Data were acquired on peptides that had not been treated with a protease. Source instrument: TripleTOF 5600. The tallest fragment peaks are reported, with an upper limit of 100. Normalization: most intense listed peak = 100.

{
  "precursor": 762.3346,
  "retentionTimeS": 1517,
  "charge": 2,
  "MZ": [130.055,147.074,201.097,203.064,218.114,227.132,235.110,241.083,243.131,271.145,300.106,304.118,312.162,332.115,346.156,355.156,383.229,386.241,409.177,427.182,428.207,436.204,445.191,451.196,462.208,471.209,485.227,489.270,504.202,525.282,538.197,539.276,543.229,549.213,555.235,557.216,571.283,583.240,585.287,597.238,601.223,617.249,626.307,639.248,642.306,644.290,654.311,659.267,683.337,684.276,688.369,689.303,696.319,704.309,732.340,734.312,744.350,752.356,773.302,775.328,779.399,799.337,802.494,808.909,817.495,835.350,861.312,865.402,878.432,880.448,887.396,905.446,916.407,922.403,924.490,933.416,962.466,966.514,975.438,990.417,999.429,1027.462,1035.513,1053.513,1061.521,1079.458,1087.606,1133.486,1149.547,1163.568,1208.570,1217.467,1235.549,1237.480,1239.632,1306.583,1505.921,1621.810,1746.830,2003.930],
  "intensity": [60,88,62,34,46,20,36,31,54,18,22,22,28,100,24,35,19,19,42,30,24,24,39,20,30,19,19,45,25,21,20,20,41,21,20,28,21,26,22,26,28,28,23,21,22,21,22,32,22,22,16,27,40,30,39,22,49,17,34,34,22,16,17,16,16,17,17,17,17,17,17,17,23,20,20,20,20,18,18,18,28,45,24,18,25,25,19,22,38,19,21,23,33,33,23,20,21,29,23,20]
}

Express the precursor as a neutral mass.
Evaluating 2 × (m/z − 1.00728) gives 1522.655 Da.

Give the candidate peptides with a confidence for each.
  SDEISSLCAEEAAAQ 0.99

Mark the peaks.
130.055: y1-17, 147.074: y1, 203.064: b2, 218.114: y2, 304.118: a3, 332.115: b3, 427.182: b4-18, 445.191: b4, 471.209: y5-18, 601.223: b6-18, 689.303: y7, 732.340: b7, 835.350: b8, 887.396: y9-18, 975.438: y10-17, 1079.458: y11, 1217.467: b12-18, 1235.549: b12, 1306.583: b13

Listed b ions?
b2, b3, b4, b7, b8, b12 and b13.

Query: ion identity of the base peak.
m/z 332.115 represents b3, namely the first 3 residues (SDE), charge 1+.

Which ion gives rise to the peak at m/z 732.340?
mz=732.340; ion=b7; description=the first 7 residues (SDEISSL), charge 1+